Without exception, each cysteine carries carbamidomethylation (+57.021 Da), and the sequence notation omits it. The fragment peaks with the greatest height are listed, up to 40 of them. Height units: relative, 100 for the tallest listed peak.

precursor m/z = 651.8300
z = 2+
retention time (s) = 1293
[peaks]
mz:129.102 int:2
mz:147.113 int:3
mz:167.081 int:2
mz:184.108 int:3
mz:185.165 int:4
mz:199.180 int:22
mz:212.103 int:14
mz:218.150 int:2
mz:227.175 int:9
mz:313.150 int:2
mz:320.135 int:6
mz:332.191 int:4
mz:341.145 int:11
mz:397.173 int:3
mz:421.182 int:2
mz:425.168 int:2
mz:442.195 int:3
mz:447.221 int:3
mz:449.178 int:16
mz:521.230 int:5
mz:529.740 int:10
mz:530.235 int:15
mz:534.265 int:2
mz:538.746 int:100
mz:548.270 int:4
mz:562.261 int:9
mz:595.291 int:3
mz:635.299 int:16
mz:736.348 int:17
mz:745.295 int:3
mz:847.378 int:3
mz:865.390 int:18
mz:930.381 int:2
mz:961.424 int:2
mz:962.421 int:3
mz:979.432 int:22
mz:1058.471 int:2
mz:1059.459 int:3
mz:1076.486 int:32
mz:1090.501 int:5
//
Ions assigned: 147.113 y1 +K, 218.150 y2 +A, 332.191 y3 +N, 447.221 y4 +D, 548.270 y5 +T, 635.299 y6 +S, 736.348 y7 +T, 865.390 y8 +E, 979.432 y9 +N, 1076.486 y10 +P, 538.746 y10(2+), 595.291 y11(2+) +L, 227.175 b2 +LL, 129.102 y1-H2O, 847.378 y8-H2O, 961.424 y9-H2O, 1058.471 y10-H2O, 1059.459 y10-NH3, 529.740 y10-H2O(2+), 530.235 y10-NH3(2+), 199.180 a2, 184.108 int PN-CO, 212.103 int PN, 341.145 int PNE, 442.195 int PNET
First choice: LLPNETSTDNAK
Match confidence: 0.99
Formula: C54H91N15O22; Calculated mass: 1301.6463 Da; Precursor mass error: -0.7 ppm; Explained intensity: 83%; Backbone bonds with an ion: 11 of 11; Precursor neutral mass: 1301.645 Da; Stretches of unproven order: none

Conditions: The data were collected using HCD fragmentation. Source: synthetic peptides.